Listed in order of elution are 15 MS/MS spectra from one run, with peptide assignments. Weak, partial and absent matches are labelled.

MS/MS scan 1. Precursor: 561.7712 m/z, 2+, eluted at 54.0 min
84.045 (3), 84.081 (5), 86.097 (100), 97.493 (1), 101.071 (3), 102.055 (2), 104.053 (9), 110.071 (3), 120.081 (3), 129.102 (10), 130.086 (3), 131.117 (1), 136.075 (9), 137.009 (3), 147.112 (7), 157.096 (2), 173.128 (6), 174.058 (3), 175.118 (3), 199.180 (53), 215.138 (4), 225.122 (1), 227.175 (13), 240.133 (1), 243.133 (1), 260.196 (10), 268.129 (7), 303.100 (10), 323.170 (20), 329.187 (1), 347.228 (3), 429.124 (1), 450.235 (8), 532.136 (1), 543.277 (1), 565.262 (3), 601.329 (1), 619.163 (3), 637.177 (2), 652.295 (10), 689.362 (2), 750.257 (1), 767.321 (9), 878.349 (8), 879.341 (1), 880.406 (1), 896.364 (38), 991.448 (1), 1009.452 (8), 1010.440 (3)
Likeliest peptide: IIEDSDCSIK [confident]
Chemical formula: C46H79N11O19S; Share of listed intensity explained: 74%; Bond coverage: 9 of 9
Fragment annotation: 84.045 imm E-H2O | 84.081 imm K-NH3 | 86.097 imm L/I | 102.055 imm E | 129.102 y1-H2O | 130.086 y1-NH3 | 147.112 y1 | 199.180 a2 | 215.138 internal-IE-CO | 225.122 internal-IE-H2O | 227.175 b2 | 243.133 internal-IE | 260.196 y2 | 347.228 y3 | 450.235 y4 | 565.262 y5 | 652.295 y6 | 767.321 y7 | 878.349 y8-H2O | 879.341 y8-NH3 | 896.364 y8 | 1009.452 y9

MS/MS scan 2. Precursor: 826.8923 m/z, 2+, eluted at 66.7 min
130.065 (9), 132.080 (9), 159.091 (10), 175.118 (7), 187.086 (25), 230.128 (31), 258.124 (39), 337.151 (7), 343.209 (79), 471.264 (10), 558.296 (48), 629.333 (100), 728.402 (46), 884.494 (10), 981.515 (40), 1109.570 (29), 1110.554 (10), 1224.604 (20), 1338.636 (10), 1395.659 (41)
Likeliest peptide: AWGNN[Ammonia-loss]QDGVVASQPAR [tentative]; AWGN[Ammonia-loss]NQDGVVASQPAR [doubtful]; AWGNNQ[Ammonia-loss]DGVVASQPAR [doubtful]
These differ only in where the modification sits.
Fragment annotation for the first candidate: 159.091 imm W | 175.118 y1 | 230.128 a2 | 258.124 b2 | 343.209 y3 | 471.264 y4 | 558.296 y5 | 629.333 y6 | 728.402 y7 | 884.494 y9 | 981.515 y10-H2O | 1109.570 y11-H2O | 1110.554 y11-NH3 | 1224.604 y12 | 1338.636 y13 | 1395.659 y14

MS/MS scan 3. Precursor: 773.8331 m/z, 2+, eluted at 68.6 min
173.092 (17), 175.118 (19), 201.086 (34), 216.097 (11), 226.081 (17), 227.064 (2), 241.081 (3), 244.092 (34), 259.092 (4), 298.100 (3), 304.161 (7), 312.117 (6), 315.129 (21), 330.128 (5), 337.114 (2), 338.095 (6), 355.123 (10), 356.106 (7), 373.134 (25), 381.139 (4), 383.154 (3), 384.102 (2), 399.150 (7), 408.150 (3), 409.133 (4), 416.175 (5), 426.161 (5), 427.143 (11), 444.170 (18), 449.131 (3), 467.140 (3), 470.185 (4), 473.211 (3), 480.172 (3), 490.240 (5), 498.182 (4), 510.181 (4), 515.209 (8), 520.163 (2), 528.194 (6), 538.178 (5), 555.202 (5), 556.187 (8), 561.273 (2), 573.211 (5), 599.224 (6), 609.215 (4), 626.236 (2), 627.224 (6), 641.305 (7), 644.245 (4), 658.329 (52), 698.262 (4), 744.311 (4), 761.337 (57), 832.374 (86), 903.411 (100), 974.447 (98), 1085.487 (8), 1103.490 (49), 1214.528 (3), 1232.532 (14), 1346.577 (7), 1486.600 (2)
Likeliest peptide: AENEEAAACPAWER [confident]
Chemical formula: C64H95N19O24S; Share of listed intensity explained: 89%; Bond coverage: 12 of 13
Fragment annotation: 173.092 a2 | 175.118 y1 | 201.086 b2 | 216.097 internal-EN-CO | 226.081 internal-EN-H2O | 241.081 internal-EE-H2O | 244.092 internal-EN | 259.092 internal-EE | 298.100 b3-NH3 | 304.161 y2 | 312.117 internal-EEA-H2O | 315.129 b3 | 330.128 internal-EEA | 355.123 internal-ENE-H2O | 373.134 internal-ENE | 416.175 a4 | 426.161 b4-H2O | 427.143 b4-NH3 | 444.170 b4 | 473.211 y3-NH3 | 490.240 y3 | 555.202 b5-H2O | 556.187 b5-NH3 | 561.273 y4 | 573.211 b5 | 626.236 b6-H2O | 627.224 b6-NH3 | 641.305 y5-NH3 | 644.245 b6 | 658.329 y5 | 698.262 b7-NH3 | 744.311 y6-NH3 | 761.337 y6 | 832.374 y7 | 903.411 y8 | 974.447 y9 | 1085.487 y10-H2O | 1103.490 y10 | 1214.528 y11-H2O | 1232.532 y11 | 1346.577 y12

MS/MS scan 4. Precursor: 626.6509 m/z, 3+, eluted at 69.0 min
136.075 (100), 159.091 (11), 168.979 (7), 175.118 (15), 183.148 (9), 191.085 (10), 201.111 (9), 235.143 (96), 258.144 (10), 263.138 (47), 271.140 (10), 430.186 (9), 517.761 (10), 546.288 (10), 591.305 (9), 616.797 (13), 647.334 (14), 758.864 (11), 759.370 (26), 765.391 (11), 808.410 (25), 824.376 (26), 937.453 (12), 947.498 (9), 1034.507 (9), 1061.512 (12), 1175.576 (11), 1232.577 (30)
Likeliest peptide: VYVGNLGNN[Deamidated]GNKTELER [leaning]; VYVGNLGNNGN[Deamidated]KTELER [doubtful]
These differ only in where the modification sits.
Fragment annotation for the first candidate: 136.075 imm Y | 175.118 y1 | 235.143 a2 | 263.138 b2 | 271.140 internal-VGN | 546.288 y4 | 616.797 y11++ | 647.334 y5 | 758.864 y14++ | 808.410 y15++ | 1061.512 y9 | 1175.576 y10 | 1232.577 y11

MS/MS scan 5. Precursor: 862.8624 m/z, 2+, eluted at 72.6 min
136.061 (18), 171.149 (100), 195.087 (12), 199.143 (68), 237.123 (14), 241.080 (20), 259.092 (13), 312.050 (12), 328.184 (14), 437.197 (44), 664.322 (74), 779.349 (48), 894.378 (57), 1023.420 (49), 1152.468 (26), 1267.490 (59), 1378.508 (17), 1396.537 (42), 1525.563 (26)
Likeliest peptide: VVEEDEEDDGGIMMR at M+1 [confident]
Chemical formula: C68H110N18O30S2; Share of listed intensity explained: 92%; Bond coverage: 9 of 14
Fragment annotation: 171.149 a2 | 199.143 b2 | 241.080 internal-EE-H2O | 259.092 internal-EE | 328.184 b3 | 437.197 y3 | 664.322 y6 | 779.349 y7 | 894.378 y8 | 1023.420 y9 | 1152.468 y10 | 1267.490 y11 | 1378.508 y12-H2O | 1396.537 y12 | 1525.563 y13

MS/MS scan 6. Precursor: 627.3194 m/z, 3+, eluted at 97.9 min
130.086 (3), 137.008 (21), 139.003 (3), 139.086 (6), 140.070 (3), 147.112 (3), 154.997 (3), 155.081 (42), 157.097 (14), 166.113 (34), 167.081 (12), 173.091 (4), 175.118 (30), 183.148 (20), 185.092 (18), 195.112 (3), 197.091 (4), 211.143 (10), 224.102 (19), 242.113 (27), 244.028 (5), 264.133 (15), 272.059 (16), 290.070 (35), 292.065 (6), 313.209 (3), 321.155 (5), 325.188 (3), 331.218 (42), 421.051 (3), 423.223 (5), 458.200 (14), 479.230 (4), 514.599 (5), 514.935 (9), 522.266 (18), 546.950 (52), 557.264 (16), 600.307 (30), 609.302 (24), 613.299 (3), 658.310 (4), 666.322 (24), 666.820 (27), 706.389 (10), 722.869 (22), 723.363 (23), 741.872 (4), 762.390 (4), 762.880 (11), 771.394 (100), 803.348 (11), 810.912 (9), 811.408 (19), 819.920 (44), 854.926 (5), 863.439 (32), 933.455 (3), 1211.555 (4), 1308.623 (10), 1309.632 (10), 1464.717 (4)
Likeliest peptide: GPSPPLNGNILSCSPDRR [confident]
Chemical formula: C78H130N26O26S; Share of listed intensity explained: 69%; Bond coverage: 9 of 17
Fragment annotation: 155.081 b2 | 157.097 internal-PS-CO | 166.113 y2++ | 167.081 internal-PS-H2O | 175.118 y1 | 183.148 internal-PL-CO | 185.092 internal-PS | 195.112 internal-PP | 211.143 internal-PL | 224.102 b3-H2O | 242.113 b3 | 313.209 y2-H2O | 321.155 b4-H2O | 325.188 internal-PLN | 331.218 y2 | 546.950 y15+++ | 609.302 y11++ | 613.299 y5-NH3 | 666.322 y12++ | 666.820 y12++ 13C | 722.869 y13++ | 762.390 y14-H2O++ | 762.880 y14-NH3++ | 771.394 y14++ | 803.348 y7-NH3 | 810.912 y15-H2O++ | 811.408 y15-NH3++ | 819.920 y15++ | 854.926 y16-NH3++ | 863.439 y16++ | 933.455 y8

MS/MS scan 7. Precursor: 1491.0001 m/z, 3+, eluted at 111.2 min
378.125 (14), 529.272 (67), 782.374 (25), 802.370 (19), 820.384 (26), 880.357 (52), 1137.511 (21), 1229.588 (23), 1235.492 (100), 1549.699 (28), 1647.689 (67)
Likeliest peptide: EFQTGKEPQPSPPAQETGYSTLAQSYPSDLPEEPSS[Phospho]PQER at M+1 [tentative]; EFQTGKEPQPSPPAQETGYSTLAQSYPSDLPEEPS[Phospho]SPQER at M+1 [doubtful]
These differ only in where the modification sits.
Fragment annotation for the first candidate: 529.272 y4 | 782.374 y7-H3PO4 | 802.370 b7-H2O | 820.384 b7 | 880.357 y7 | 1137.511 y10-H3PO4 | 1229.588 b11 | 1235.492 y10 | 1549.699 y14-H3PO4 | 1647.689 y14

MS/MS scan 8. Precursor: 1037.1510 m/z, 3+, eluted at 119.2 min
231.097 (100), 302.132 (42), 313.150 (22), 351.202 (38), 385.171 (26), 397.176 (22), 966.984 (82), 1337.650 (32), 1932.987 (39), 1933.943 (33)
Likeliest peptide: TEATQGLDYVPSAGTIS[Phospho]PTSSLEEDKGFK at M+1 [tentative]; TEATQGLDYVPS[Phospho]AGTISPTSSLEEDKGFK at M+1 [doubtful]; TEATQGLDYVPSAGT[Phospho]ISPTSSLEEDKGFK at M+1 [doubtful]
These differ only in where the modification sits.
Fragment annotation for the first candidate: 231.097 b2 | 302.132 b3 | 313.150 internal-PSAG | 351.202 y3 | 385.171 b4-H2O | 966.984 y19-H3PO4++ | 1337.650 y12 | 1932.987 y19-H3PO4

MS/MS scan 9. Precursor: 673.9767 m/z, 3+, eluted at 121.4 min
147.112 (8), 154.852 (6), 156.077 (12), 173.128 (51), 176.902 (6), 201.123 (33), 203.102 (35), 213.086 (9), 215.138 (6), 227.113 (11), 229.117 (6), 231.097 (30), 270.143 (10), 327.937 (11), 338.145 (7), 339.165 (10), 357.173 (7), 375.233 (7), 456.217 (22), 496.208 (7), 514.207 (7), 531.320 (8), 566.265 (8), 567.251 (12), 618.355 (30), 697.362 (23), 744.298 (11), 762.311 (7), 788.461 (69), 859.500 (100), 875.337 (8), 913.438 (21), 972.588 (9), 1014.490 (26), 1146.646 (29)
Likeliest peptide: TEETATEMLTSELQTQAH [fairly confident]
Chemical formula: C82H134N22O35S; Share of listed intensity explained: 38%; Bond coverage: 8 of 17; Peptide ends: one end was not made by the enzyme
Fragment annotation: 156.077 y1 | 203.102 a2 | 213.086 b2-H2O | 227.113 y2 | 231.097 b2 | 338.145 y3-NH3 | 456.217 y4 | 514.207 b5-H2O | 566.265 y5-H2O | 567.251 y5-NH3 | 697.362 y6 | 744.298 b7-H2O | 762.311 b7 | 875.337 b8-H2O | 913.438 y8 | 1014.490 y9

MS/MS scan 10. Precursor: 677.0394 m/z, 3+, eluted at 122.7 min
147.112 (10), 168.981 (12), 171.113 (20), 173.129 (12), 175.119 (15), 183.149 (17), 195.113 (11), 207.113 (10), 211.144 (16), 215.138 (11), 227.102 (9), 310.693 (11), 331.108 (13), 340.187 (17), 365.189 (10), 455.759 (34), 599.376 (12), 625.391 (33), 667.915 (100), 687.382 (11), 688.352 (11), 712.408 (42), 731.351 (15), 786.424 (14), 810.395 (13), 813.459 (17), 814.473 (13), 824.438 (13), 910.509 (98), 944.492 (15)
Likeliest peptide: GIVN[Deamidated]GAAPELPVPTGGPVVGAR [fairly confident]
Chemical formula: C90H149N25O28; Share of listed intensity explained: 40%; Bond coverage: 6 of 21; Protein match: Vacuolar proton pump subunit B (ATP6V1B2, F7GLJ4); Species: Macaca mulatta
Fragment annotation: 171.113 b2 | 175.119 y1 | 340.187 internal-PEL | 455.759 y10++ | 712.408 y8 | 810.395 b9 | 813.459 y9 | 910.509 y10

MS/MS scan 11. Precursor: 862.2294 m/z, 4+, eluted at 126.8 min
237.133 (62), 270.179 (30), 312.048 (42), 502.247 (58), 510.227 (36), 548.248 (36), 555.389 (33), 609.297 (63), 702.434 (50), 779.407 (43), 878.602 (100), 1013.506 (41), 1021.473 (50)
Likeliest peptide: VHDSAVVAPVKN[Deamidated]QGPVAPESVKNQDPILPVLVK [doubtful]; VHDSAVVAPVKNQGPVAPESVKN[Deamidated]QDPILPVLVK [doubtful]; VHDSAVVAPVKNQ[Deamidated]GPVAPESVKNQDPILPVLVK [doubtful]; VHDSAVVAPVKNQGPVAPESVKNQ[Deamidated]DPILPVLVK [doubtful]
Fragment annotation for the first candidate: 237.133 b2 | 270.179 internal-AVV | 510.227 b5 | 555.389 y5 | 609.297 b6 | 779.407 b8 | 878.602 y8

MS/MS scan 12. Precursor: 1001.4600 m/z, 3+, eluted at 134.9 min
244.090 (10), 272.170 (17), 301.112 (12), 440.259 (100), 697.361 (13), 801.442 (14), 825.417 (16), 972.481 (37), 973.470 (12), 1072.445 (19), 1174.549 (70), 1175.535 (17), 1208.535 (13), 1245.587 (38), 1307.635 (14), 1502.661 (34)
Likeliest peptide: DQGEVGVEEEPFALGAEASN[Deamidated]FQQEPAPR [fairly confident]
Chemical formula: C129H192N34O49; Share of listed intensity explained: 84%; Bond coverage: 11 of 27
Fragment annotation: 244.090 b2 | 272.170 y2 | 301.112 b3 | 440.259 y4 | 697.361 y6 | 825.417 y7 | 972.481 y8 | 1072.445 b10 | 1174.549 y10 | 1245.587 y11 | 1502.661 y14

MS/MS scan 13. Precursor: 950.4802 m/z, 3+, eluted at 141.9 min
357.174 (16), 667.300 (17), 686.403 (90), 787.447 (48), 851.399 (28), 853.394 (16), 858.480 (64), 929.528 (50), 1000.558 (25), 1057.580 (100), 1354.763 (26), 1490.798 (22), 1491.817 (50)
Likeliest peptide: QEVFVYSPSPSGESPSLGAAATPIIMGR at M+1 [fairly confident]
Chemical formula: C126H198N32O41S; Share of listed intensity explained: 79%; Bond coverage: 9 of 27
Fragment annotation: 357.174 b3 | 686.403 y6 | 787.447 y7 | 853.394 b7 | 858.480 y8 | 929.528 y9 | 1000.558 y10 | 1057.580 y11 | 1354.763 y14

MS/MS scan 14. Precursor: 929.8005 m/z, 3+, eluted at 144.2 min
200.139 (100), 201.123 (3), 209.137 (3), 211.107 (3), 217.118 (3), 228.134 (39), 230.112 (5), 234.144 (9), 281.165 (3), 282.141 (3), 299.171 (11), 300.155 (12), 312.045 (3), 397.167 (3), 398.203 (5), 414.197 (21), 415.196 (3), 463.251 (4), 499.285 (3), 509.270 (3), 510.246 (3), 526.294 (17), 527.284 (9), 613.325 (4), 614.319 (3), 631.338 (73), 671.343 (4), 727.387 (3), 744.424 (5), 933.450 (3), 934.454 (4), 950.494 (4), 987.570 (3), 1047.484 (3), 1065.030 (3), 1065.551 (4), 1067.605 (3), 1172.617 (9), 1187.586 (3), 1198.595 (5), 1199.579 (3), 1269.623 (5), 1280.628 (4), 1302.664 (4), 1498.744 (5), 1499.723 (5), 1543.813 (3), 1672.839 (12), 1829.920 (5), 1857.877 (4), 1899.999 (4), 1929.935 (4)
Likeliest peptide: NIADLMTQAGVEELEGENKIPATQKS at M+1 [fairly confident]
Chemical formula: C117H196N32O44S; Share of listed intensity explained: 81%; Bond coverage: 13 of 25
Fragment annotation: 200.139 a2 | 211.107 b2-NH3 | 217.118 y2-NH3 | 228.134 b2 | 230.112 internal-TQ | 234.144 y2 | 281.165 b3-H2O | 282.141 b3-NH3 | 299.171 b3 | 300.155 internal-IAD | 397.167 b4-NH3 | 398.203 internal-PATQ | 414.197 b4 | 463.251 y4 | 499.285 a5 | 509.270 b5-H2O | 510.246 b5-NH3 | 526.294 internal-PATQK | 527.284 b5 | 613.325 y6-H2O | 614.319 y6-NH3 | 631.338 y6 | 727.387 y7-NH3 | 744.424 y7 | 950.494 y18++ | 1065.030 y20++ | 1172.617 y11 | 1543.813 y14 | 1672.839 y15

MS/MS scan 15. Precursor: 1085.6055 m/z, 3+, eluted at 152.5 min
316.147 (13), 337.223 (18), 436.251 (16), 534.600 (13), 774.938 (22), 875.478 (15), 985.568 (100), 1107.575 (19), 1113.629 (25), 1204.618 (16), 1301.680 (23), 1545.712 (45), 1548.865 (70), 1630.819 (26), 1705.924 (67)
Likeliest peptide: KLLPWEEGPGPPPPPLPGPLAQPQASALATVK at M+1 [tentative]
Fragment annotation: 436.251 y9-NH3++ | 774.938 y16++ | 985.568 y10 | 1107.575 b10 | 1113.629 y11 | 1204.618 b11 | 1301.680 b12 | 1548.865 y16 | 1705.924 b16

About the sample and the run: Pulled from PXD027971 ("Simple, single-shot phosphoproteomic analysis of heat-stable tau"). Species in the dataset: Macaca mulatta and Rattus norvegicus. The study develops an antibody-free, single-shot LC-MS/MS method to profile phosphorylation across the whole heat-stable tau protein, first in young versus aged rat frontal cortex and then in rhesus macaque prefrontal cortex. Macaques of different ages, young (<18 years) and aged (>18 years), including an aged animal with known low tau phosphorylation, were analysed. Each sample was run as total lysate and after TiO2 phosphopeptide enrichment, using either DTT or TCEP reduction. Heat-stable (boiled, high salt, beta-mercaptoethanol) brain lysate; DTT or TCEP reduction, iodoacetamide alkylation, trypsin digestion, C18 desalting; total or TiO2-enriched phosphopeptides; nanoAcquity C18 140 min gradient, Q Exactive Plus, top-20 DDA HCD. The protein sample was treated with trypsin for digestion.